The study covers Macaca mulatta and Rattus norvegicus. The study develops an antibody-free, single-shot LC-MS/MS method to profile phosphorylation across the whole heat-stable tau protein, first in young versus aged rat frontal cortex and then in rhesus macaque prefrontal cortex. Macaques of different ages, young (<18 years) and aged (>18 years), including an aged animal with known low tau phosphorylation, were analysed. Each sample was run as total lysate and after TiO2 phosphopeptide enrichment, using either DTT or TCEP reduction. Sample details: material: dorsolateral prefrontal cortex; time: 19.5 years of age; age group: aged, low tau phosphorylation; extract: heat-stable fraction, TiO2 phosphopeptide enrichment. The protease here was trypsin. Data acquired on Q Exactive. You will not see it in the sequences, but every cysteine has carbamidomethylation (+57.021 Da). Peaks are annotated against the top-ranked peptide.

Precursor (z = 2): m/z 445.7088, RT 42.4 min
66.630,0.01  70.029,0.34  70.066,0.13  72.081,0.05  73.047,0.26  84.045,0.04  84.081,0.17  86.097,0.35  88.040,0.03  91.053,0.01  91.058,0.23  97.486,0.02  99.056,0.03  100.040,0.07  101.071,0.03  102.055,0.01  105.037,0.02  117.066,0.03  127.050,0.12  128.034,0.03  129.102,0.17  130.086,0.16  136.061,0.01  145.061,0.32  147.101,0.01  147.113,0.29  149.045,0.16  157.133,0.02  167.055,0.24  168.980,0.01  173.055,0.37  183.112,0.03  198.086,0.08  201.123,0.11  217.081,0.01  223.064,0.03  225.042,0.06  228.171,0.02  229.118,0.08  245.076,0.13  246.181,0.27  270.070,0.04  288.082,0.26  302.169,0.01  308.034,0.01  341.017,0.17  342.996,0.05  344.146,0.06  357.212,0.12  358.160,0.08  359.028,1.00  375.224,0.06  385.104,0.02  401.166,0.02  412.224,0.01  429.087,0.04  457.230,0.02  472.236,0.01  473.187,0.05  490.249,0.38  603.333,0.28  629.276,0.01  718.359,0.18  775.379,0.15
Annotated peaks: 72.081 is V immonium, 84.045 is E-H2O immonium, 84.081 is K-NH3 immonium, 86.097 is L/I immonium, 88.040 is a1, 102.055 is E immonium, 129.102 is y1-H2O, 130.086 is y1-NH3, 145.061 is a2, 147.113 is y1, 173.055 is b2, 201.123 is int. DL-CO, 217.081 is int. DE-CO, 228.171 is y2-H2O, 229.118 is int. DL, 245.076 is int. DE, 246.181 is y2, 270.070 is b3-H2O, 288.082 is b3, 302.169 is y5^2+, 344.146 is int. DLD, 357.212 is y3-H2O, 358.160 is int. LDE, 375.224 is y3, 401.166 is b4, 457.230 is int. LDEV, 472.236 is y4-H2O, 473.187 is int. DLDE, 490.249 is y4, 603.333 is y5, 718.359 is y6, 775.379 is y7
Leading candidate: N(+0.98)GDLDEVK - almost certain
Calculated monoisotopic mass: 889.4029 Da | Precursor error: +0.2 ppm | Matched intensity: 57% | Bonds covered: 7 of 7 | Neutral mass: 889.403 Da